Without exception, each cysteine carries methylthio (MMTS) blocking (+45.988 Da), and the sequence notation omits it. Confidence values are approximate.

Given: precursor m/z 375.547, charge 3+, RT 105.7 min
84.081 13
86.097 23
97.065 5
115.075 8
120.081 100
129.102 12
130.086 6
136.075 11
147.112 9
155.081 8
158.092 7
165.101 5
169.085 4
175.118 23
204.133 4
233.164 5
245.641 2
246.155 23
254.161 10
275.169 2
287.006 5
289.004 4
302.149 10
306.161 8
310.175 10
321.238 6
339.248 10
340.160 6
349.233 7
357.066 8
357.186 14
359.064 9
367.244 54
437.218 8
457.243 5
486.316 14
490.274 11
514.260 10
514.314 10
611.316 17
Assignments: y1 (147.112), y2 (310.175), y3 (457.243), y4 (514.260), y5 (611.316), y5^2 (306.161), b2 (254.161), b3 (367.244), b4 (514.314), y1-18 (129.102), y1-17 (130.086), b3-18 (349.233), b3-18^2 (175.118), a3 (339.248), a4 (486.316), int(PG) (155.081), int(FPG) (302.149), immonium K-17 (84.081), immonium L/I (86.097), immonium F (120.081), immonium Y (136.075)
Top candidate: RPLFPGFYK
Confidence in the match: 99%
Chemical formula: C57H81N13O11 | Calculated mass: 1123.6179 Da | Matched intensity: 73% | Cleavages seen: 7 of 8 | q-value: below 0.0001 | Residues whose order the peaks leave open: R1-P2

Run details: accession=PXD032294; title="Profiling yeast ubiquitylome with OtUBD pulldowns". Sample organism: Saccharomyces cerevisiae. enzyme=trypsin. Acquisition instrument: Q Exactive.